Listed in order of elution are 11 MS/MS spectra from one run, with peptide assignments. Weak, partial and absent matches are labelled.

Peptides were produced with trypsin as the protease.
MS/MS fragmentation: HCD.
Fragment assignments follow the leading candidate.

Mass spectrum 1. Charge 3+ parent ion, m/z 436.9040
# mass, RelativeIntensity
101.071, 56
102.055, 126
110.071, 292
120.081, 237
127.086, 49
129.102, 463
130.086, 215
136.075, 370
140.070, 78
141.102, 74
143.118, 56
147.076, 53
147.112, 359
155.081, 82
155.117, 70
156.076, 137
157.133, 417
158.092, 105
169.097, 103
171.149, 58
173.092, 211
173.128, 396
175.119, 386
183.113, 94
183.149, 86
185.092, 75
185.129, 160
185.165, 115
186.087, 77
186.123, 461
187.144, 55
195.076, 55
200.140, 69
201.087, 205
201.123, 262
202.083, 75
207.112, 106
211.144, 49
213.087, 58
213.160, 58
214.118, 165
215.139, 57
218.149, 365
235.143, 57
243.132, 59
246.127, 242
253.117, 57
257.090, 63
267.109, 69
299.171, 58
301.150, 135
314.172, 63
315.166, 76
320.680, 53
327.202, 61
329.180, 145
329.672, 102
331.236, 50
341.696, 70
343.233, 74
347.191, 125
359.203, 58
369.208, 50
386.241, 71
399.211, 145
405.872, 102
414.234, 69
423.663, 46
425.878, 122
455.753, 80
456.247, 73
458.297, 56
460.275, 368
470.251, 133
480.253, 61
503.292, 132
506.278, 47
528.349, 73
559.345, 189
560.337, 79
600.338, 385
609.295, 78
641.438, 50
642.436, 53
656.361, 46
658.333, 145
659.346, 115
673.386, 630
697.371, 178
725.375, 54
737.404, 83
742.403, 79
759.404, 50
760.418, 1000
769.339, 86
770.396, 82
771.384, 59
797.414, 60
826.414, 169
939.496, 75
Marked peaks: imm Q at 101.071 | imm E at 102.055 | imm H at 110.071 | a2 at 157.133 | y1-NH3 at 158.092 | y1 at 175.119 | b2 at 185.129 | b3 at 299.171 | y5^2+ at 320.680 | y8^2+ at 470.251 | y4 at 503.292 | y6 at 697.371 | y7 at 826.414 | y8 at 939.496
Matches:
#1 ALNALEGHSQLR: probable
Bonds covered: 8 of 11
Cleavage: one end was not made by the enzyme

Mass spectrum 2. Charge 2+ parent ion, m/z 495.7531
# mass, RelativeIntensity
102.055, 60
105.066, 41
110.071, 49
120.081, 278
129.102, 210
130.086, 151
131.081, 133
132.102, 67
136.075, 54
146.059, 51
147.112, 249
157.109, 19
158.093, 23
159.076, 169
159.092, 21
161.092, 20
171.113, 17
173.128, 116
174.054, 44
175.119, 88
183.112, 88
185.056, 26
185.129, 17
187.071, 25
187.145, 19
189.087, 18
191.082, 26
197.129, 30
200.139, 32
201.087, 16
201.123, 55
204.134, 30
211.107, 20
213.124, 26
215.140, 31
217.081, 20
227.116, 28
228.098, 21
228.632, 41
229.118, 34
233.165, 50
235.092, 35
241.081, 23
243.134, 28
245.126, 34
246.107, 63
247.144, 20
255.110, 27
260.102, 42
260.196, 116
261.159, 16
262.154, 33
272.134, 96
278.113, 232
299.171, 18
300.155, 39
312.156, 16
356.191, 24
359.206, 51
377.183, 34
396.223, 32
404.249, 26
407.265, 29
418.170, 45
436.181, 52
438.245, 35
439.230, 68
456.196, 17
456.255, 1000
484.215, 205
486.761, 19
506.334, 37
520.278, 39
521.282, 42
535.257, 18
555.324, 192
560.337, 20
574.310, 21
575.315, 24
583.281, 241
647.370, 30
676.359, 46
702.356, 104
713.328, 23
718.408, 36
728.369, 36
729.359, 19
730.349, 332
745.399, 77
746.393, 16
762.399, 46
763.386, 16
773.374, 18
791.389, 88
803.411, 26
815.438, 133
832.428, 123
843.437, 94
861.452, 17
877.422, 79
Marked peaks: a2 at 131.081 | y1-H2O at 157.109 | y1-NH3 at 158.093 | b2 at 159.076 | imm W at 159.092 | y1 at 175.119 | b3-H2O at 228.098 | y4^2+ at 228.632 | y2-NH3 at 245.126 | b3 at 246.107 | y2 at 262.154 | y3 at 359.206 | int SW[Trp->Kynurenin]V at 377.183 | b4-H2O at 418.170 | b4 at 436.181 | y4-H2O at 438.245 | y4-NH3 at 439.230 | y4 at 456.255 | b5 at 535.257 | y5 at 555.324 | y6-NH3 at 728.369 | b7 at 729.359 | y6 at 745.399 | y7 at 832.428
Matches:
#1 SASW[Trp->Kynurenin]VPPSR: probable
Bonds covered: 7 of 8

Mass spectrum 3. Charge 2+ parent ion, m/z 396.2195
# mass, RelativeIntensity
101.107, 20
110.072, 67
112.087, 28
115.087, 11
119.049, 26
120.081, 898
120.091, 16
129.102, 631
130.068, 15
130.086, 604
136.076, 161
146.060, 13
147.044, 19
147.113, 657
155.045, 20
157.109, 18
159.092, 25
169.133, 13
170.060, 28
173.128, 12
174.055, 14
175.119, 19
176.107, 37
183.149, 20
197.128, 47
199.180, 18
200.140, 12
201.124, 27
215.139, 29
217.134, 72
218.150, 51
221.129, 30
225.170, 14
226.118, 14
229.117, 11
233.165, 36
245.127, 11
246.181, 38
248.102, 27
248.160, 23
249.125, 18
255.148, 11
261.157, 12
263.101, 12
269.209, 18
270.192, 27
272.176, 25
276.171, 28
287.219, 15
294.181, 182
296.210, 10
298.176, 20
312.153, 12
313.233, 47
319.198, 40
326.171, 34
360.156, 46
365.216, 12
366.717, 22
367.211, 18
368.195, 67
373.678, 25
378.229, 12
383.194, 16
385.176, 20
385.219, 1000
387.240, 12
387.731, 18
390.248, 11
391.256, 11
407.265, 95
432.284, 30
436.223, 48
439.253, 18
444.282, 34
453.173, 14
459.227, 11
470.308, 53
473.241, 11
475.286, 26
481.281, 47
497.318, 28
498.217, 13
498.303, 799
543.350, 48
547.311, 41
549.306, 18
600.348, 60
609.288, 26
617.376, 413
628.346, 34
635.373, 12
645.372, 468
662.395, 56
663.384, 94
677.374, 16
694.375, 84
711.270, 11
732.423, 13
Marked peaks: imm K at 101.107 | imm F at 120.081 | y1-H2O at 129.102 | y1-NH3 at 130.086 | y1 at 147.113 | y2-H2O at 200.140 | y2-NH3 at 201.124 | a2 at 217.134 | y2 at 218.150 | b2 at 245.127 | y3 at 319.198 | b3 at 360.156 | y4 at 432.284 | b4 at 473.241 | y5 at 547.311 | y6 at 694.375
Matches:
#1 PFDITAK: confident
Bonds covered: 6 of 6

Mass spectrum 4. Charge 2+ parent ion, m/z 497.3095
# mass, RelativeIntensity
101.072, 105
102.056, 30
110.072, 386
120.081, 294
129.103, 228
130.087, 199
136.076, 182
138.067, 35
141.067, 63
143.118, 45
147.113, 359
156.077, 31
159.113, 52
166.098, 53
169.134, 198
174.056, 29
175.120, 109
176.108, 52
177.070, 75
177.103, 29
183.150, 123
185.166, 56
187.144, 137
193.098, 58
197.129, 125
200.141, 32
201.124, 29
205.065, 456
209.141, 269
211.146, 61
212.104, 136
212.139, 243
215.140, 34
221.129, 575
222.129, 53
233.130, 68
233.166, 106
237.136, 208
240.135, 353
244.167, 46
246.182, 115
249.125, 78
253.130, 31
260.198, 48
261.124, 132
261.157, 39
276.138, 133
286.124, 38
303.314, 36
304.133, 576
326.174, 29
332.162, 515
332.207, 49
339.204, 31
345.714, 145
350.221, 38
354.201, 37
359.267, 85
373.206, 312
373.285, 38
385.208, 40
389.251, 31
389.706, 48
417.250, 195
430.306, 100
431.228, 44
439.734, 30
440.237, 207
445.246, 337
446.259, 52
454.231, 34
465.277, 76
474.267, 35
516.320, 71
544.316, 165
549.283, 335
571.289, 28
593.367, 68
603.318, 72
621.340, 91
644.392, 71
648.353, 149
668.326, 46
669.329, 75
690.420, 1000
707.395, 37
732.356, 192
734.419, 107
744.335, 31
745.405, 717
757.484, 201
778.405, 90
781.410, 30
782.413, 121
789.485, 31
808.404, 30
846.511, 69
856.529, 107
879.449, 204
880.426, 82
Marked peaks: imm H at 110.072 | y1-H2O at 129.103 | y1-NH3 at 130.087 | y1 at 147.113 | a2 at 209.141 | b2 at 237.136 | y2 at 260.198 | b3-H2O at 332.207 | b3 at 350.221 | y3 at 373.285 | b6-H2O at 603.318 | b6 at 621.340 | y6 at 644.392 | b7 at 734.419 | y7 at 757.484
Matches:
#1 HVLVGDLIK: possible

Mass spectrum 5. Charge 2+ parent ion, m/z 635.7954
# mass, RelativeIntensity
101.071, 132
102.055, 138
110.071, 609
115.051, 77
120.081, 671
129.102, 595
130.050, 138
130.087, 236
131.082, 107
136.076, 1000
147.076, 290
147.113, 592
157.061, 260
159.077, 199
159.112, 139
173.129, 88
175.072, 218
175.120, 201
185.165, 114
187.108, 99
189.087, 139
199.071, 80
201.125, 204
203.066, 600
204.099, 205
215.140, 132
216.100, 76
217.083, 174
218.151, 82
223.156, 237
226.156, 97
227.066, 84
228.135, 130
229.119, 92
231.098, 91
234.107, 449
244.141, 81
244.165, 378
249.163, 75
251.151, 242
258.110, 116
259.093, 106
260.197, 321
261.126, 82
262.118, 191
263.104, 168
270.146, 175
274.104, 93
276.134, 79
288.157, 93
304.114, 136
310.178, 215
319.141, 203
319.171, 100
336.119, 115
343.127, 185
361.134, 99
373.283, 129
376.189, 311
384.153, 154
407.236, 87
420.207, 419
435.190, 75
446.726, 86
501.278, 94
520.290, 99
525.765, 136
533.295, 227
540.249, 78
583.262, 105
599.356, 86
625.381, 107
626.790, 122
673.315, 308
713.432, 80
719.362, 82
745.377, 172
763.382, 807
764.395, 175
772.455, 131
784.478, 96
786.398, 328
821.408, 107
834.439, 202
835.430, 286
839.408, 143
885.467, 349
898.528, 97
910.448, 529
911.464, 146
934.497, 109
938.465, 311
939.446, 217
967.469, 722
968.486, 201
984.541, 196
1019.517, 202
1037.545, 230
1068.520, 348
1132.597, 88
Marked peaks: imm E at 102.055 | imm F at 120.081 | y1-H2O at 129.102 | y1-NH3 at 130.087 | y1 at 147.113 | a2 at 175.072 | b2 at 203.066 | int DTG at 274.104 | b3 at 304.114 | b4-H2O at 343.127 | b4 at 361.134 | y4 at 420.207 | int TGFE at 435.190 | y8-H2O^2+ at 446.726 | y10-H2O^2+ at 525.765 | y5 at 533.295 | precursor-H2O^2+ at 626.790 | y7-H2O at 745.377 | y7 at 763.382 | y8 at 910.448 | y9 at 967.469 | y10 at 1068.520
Matches:
#1 SDTGFETLTGDK: confident
Bonds covered: 7 of 11
Cleavage: one end was not made by the enzyme

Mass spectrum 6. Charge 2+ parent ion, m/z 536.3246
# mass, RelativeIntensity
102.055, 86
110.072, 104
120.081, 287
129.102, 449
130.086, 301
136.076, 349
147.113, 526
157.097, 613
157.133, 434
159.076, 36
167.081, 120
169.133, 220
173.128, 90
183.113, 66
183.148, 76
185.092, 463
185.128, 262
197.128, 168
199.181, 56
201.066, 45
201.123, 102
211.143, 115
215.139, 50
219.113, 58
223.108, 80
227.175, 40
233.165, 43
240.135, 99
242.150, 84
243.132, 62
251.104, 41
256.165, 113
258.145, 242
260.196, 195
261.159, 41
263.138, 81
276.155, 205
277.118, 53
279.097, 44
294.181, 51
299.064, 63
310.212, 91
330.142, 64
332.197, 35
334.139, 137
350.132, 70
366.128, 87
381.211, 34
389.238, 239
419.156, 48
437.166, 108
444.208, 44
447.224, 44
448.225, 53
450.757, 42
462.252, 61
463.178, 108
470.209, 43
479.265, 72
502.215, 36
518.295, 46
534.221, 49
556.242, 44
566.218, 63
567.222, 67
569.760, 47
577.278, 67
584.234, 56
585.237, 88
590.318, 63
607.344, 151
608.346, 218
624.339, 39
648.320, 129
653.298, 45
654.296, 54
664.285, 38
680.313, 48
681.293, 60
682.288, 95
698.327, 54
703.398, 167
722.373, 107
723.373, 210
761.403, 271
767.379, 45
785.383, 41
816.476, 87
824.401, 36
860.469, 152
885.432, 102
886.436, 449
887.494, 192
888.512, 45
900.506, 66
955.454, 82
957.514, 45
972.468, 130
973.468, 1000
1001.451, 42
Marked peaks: y1-H2O at 129.102 | y1-NH3 at 130.086 | y1 at 147.113 | a2 at 157.133 | b2 at 185.128 | b3 at 256.165 | y2 at 260.196 | y4 at 462.252 | y5 at 590.318 | y6 at 703.398 | y7 at 816.476
Matches:
#1 AIAIIQSDLK: confident
Bonds covered: 7 of 9
Cleavage: one end was not made by the enzyme

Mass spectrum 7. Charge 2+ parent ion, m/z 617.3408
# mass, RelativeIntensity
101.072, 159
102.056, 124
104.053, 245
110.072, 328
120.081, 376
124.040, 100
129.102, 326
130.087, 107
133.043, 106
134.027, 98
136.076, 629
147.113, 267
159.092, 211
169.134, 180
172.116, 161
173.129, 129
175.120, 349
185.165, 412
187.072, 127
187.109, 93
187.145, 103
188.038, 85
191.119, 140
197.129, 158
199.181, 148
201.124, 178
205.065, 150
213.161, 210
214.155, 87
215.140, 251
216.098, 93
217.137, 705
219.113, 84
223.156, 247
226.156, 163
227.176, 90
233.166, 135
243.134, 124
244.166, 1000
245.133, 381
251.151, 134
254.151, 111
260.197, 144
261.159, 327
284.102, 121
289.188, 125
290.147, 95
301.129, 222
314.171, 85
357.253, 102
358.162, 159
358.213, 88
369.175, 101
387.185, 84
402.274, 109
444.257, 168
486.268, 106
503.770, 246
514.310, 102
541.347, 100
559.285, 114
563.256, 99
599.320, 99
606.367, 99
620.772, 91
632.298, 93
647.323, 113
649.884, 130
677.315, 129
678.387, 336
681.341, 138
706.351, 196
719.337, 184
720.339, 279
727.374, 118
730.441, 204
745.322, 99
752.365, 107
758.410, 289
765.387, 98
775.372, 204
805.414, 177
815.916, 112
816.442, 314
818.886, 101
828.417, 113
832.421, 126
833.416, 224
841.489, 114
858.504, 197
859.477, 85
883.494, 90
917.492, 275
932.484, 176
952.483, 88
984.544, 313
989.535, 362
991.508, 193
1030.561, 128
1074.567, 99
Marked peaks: imm Q at 101.072 | imm M at 104.053 | y1-H2O at 129.102 | y1-NH3 at 130.087 | y1 at 147.113 | y2-NH3 at 201.124 | a2 at 217.137 | b2 at 245.133 | y3 at 289.188 | b3-H2O at 358.162 | y4 at 402.274 | y9-H2O^2+ at 486.268 | y7 at 730.441 | b7 at 832.421 | y8-NH3 at 841.489 | y8 at 858.504 | y9 at 989.535
Matches:
#1 MLMQNTLIAAK: confident
Bonds covered: 6 of 10
Cleavage: one end was not made by the enzyme

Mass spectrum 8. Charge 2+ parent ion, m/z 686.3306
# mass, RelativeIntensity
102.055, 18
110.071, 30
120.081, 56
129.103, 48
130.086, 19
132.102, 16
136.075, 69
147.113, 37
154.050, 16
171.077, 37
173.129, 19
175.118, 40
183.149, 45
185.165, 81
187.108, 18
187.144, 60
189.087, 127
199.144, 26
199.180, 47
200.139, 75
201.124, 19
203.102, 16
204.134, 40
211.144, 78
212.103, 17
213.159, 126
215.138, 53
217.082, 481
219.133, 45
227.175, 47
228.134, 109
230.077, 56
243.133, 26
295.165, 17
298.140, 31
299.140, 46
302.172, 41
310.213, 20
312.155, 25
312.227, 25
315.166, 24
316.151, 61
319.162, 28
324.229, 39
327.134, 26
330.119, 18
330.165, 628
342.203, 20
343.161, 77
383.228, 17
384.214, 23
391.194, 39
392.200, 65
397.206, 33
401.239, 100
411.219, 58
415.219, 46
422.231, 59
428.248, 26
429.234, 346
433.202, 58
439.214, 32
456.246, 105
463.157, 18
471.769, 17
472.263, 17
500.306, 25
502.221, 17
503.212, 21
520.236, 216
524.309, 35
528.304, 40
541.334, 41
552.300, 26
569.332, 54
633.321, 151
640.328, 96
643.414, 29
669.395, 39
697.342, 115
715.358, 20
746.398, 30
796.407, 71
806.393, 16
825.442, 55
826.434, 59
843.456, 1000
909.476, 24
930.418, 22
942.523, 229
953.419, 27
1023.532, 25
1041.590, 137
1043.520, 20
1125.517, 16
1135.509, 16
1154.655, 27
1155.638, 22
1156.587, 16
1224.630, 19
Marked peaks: imm F at 120.081 | b2-CH4SO at 171.077 | y1 at 175.118 | b4 at 463.157 | y5 at 640.328 | y6 at 697.342 | y7 at 796.407 | y8 at 909.476 | y9 at 1023.532 | y11 at 1224.630
Matches:
#1 M[Oxidation]SNNLVGGFFNR: possible

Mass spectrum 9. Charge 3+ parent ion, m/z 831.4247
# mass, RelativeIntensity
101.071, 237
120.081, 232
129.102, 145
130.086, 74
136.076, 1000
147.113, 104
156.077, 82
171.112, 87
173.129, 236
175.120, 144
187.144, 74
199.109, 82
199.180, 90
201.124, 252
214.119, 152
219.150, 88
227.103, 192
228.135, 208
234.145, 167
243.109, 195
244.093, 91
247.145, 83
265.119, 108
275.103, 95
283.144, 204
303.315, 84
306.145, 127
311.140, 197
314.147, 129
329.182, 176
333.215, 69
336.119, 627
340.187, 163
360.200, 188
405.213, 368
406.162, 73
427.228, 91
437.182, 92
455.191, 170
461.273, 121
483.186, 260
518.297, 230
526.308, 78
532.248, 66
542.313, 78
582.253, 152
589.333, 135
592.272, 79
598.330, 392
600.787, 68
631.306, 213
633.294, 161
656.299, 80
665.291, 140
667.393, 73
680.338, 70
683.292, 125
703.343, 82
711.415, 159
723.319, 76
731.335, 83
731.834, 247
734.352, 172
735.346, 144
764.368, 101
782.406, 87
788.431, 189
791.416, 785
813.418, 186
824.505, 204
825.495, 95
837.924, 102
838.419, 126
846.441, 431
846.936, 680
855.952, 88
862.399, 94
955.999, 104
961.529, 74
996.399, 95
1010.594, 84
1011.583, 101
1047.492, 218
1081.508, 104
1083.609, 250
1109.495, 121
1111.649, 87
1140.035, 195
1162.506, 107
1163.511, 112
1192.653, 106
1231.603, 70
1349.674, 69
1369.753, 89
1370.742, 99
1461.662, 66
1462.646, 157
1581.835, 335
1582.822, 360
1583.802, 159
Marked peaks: imm Q at 101.071 | imm F at 120.081 | y1-H2O at 129.102 | y1-NH3 at 130.086 | imm Y at 136.076 | y1 at 147.113 | y2 at 234.145 | int TVQ at 329.182 | y3 at 333.215 | b3 at 336.119 | a4 at 455.191 | y4 at 461.273 | b4 at 483.186 | b5 at 582.253 | y5 at 598.330 | b6-H2O at 665.291 | b6 at 683.292 | y6 at 711.415 | b7-H2O at 764.368 | y15-H2O^2+ at 782.406 | y15^2+ at 791.416 | y7 at 824.505 | y16-H2O^2+ at 846.441 | y16-NH3^2+ at 846.936 | y9 at 1010.594 | y10 at 1111.649 | y13 at 1369.753 | y15 at 1581.835
Matches:
#1 GDYFVTVQPDSGNTSVLIHQVSK via the M+1 peak: probable
#2 GDYFVTVQ[Deamidated]PDSGNTSVLIHQVSK: unlikely
A deamidated peptide is hard to tell from a heavier isotope of the unmodified one.
Bonds covered: 15 of 22

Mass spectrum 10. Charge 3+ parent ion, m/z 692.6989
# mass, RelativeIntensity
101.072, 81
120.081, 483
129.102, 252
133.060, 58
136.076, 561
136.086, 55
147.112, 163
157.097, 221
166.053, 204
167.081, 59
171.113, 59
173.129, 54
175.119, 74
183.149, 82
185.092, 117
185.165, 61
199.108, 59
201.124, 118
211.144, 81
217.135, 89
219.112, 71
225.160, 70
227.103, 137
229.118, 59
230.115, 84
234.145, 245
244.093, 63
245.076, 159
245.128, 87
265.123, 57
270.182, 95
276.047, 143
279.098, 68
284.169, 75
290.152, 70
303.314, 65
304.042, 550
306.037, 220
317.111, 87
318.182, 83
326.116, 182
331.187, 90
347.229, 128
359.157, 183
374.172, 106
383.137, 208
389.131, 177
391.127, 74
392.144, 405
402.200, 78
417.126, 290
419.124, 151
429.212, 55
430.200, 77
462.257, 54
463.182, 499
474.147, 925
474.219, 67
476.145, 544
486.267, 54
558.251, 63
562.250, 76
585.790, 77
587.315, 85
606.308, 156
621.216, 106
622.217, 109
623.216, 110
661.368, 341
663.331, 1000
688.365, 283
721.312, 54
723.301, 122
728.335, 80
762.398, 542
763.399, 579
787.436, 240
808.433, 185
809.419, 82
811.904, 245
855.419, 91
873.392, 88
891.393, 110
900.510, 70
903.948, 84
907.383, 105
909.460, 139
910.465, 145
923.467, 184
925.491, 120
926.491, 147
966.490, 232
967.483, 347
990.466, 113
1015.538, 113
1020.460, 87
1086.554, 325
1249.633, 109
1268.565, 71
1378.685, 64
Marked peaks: imm F at 120.081 | a2 at 129.102 | imm Y at 136.076 | y1 at 147.112 | b2 at 157.097 | b3 at 270.182 | y2 at 284.169 | y4 at 486.267 | y5 at 587.315 | y6 at 688.365 | y7 at 787.436 | b8-H2O at 809.419 | y14^2+ at 811.904 | y15^2+ at 855.419 | y8 at 900.510 | y16^2+ at 903.948 | y9 at 1015.538 | y11 at 1249.633 | y12 at 1378.685
Matches:
#1 GVIPSPFEYADIVTTTTHK: probable
Bonds covered: 14 of 18
Source protein: Serine hydroxymethyltransferase, cytosolic (SHM2, O13426)
Cleavage: one end was not made by the enzyme

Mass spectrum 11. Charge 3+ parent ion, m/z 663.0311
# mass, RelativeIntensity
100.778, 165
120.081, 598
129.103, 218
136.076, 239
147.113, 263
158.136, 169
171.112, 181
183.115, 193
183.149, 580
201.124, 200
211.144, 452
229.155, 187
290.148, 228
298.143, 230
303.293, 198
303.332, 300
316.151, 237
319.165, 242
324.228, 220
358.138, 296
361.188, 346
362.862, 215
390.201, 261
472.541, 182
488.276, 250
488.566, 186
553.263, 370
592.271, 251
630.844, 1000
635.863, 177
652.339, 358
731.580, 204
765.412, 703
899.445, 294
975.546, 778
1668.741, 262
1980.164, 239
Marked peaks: y1-H2O at 129.103 | imm Y at 136.076 | y1 at 147.113 | b2-H2O at 183.115 | int LP-CO at 183.149 | b2 at 201.124 | int LP at 211.144 | b3-H2O at 298.143 | b3 at 316.151 | y3 at 319.165 | int LPI at 324.228 | int NQD at 358.138 | y4 at 390.201 | y9^2+ at 488.276 | y5 at 553.263 | y6 at 652.339 | y7 at 765.412 | b8 at 899.445 | y9 at 975.546
Matches:
#1 VTDLLNQDLPILVYAGDK: confident
Bonds covered: 10 of 17
Cleavage: one end was not made by the enzyme